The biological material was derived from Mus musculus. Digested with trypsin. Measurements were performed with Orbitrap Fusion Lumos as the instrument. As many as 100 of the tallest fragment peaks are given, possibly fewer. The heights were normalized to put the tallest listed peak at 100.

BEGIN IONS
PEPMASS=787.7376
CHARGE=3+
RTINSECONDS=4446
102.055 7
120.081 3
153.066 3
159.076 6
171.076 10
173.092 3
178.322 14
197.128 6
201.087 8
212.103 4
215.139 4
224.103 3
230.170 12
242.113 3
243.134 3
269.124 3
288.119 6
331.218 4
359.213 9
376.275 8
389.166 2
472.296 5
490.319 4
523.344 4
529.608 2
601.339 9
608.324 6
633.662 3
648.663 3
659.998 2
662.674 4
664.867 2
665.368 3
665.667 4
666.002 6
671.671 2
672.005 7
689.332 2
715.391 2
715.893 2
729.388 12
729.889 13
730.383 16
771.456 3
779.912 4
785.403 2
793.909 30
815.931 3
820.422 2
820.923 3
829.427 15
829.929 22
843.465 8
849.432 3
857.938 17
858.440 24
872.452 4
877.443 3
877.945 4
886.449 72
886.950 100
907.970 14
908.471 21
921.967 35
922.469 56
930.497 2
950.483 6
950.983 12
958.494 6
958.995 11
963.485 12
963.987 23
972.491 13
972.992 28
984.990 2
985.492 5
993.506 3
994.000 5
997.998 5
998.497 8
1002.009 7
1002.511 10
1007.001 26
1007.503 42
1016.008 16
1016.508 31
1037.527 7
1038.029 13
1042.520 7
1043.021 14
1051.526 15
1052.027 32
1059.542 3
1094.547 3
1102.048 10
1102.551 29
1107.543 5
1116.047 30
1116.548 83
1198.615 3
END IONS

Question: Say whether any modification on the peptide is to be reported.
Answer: Yes, this peptide carries a TMT 6/10/11-plex tag on the N-terminus.

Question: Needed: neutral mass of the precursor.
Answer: First m/z − 1.00728, then × 3: 2360.191 Da.

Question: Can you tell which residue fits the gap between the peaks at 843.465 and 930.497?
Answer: For a gap of 87.032, the match is serine (S), with residue mass 87.032.

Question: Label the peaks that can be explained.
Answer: 102.055 -> Imm-E | 230.170 -> cleaved tag | 243.134 -> y2-NH3 | 331.218 -> a1 | 359.213 -> b1 | 472.296 -> b2 | 601.339 -> b3 | 608.324 -> b8(2+) | 664.867 -> b9(2+) | 665.368 -> b9(2+) isotope | 729.388 -> b10(2+) | 729.889 -> b10(2+) isotope | 730.383 -> b4 | 785.403 -> b11-NH3(2+) | 793.909 -> b11(2+) | 820.422 -> b12-H2O(2+) | 820.923 -> b12-H2O(2+) isotope | 829.427 -> b12(2+) | 829.929 -> b12(2+) isotope | 843.465 -> b5 | 849.432 -> b13-NH3(2+) | 857.938 -> b13(2+) | 858.440 -> b13(2+) isotope | 877.443 -> b14-H2O(2+) | 877.945 -> b14-H2O(2+) isotope | 886.449 -> b14(2+) | 886.950 -> b14(2+) isotope | 921.967 -> b15(2+) | 922.469 -> b15(2+) isotope | 930.497 -> b6 | 963.485 -> b16-H2O(2+) | 963.987 -> b16-NH3(2+) | 972.491 -> b16(2+) | 972.992 -> b16(2+) isotope | 1007.001 -> b17-H2O(2+) | 1007.503 -> b17-NH3(2+) | 1016.008 -> b17(2+) | 1016.508 -> b17(2+) isotope | 1042.520 -> b18-H2O(2+) | 1043.021 -> b18-NH3(2+) | 1051.526 -> b18(2+) | 1052.027 -> b18(2+) isotope | 1059.542 -> b7 | 1198.615 -> b8-NH3

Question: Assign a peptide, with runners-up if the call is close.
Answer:
  (tmt)-ELEEISERLEEAGGATSAQI: 99%

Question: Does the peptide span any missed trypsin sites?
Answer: Yes; the enzyme missed 1, after R8.

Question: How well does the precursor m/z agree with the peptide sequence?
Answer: The error is 0.0 ppm relative to the theoretical m/z of 787.7376.

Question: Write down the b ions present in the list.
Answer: b1, b2, b3, b4, b5, b6, b7, b8, b9, b10, b11, b12, b13, b14, b15, b16, b17 and b18.

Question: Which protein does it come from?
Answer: Myosin-2 (Myh2, G3UW82), residues 1149 to 1168; the same sequence is also encoded elsewhere (other genes: 2).